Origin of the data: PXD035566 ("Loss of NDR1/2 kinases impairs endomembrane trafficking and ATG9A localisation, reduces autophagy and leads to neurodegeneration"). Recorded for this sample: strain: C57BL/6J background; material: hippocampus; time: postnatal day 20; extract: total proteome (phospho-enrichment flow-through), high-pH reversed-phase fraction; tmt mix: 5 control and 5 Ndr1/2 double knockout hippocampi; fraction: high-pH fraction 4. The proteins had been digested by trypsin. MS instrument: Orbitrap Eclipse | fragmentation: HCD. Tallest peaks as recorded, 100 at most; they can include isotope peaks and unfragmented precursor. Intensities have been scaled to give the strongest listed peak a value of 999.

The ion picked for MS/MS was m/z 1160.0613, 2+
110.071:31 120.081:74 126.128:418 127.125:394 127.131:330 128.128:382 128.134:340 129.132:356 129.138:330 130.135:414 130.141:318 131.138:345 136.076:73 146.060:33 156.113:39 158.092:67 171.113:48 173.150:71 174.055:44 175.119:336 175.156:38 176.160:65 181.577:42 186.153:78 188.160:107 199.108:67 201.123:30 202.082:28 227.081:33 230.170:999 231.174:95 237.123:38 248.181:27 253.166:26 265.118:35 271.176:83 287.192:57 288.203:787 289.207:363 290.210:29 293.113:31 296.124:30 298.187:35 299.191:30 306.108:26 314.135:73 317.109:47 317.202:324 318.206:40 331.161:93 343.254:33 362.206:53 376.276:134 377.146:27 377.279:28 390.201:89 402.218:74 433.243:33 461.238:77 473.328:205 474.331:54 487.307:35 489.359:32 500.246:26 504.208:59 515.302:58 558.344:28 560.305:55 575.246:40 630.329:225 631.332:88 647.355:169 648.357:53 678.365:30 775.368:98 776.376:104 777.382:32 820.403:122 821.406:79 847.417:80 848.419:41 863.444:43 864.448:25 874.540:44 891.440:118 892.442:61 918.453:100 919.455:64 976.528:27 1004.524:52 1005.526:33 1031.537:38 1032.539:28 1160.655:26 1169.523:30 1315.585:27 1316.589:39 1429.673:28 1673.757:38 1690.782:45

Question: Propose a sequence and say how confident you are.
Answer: (+229.16)-SPTDW(+3.99)ALFTYEGNSNDIR [fairly confident]

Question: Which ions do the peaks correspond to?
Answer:
175.12,y1
288.20,y2
775.37,y7
1315.59,y11
317.20,b1
515.30,b3
630.33,b4
820.40,b5
891.44,b6
1004.52,b7
158.09,y1-17
271.18,y2-17
500.25,y4-17
487.31,a3
863.44,a6
976.53,a7
296.12,PTD-18 internal
314.14,PTD internal
317.11,SND internal
362.21,LFT internal
377.15,DW(+3.99)A internal
433.24,ALFT internal
504.21,PTDW(+3.99) internal
575.25,PTDW(+3.99)A internal
120.08,F immonium
136.08,Y immonium
230.17,intact tag
126.13,reporter
127.13,reporter
127.13,reporter
128.13,reporter
128.13,reporter
129.13,reporter
129.14,reporter
130.14,reporter
130.14,reporter
131.14,reporter
231.17,intact tag iso1
289.21,y2 iso1
290.21,y2 iso2
318.21,b1 iso1
631.33,b4 iso1
821.41,b5 iso1
864.45,a6 iso1
892.44,b6 iso1
1005.53,b7 iso1
1316.59,y11 iso1

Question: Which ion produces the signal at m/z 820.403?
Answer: The signal at m/z 820.403 corresponds to b5, namely the first 5 residues (SPTDW), charge 1+.

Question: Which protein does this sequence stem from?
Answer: Drebrin-like protein (Dbnl, Q62418), residues 24 to 41.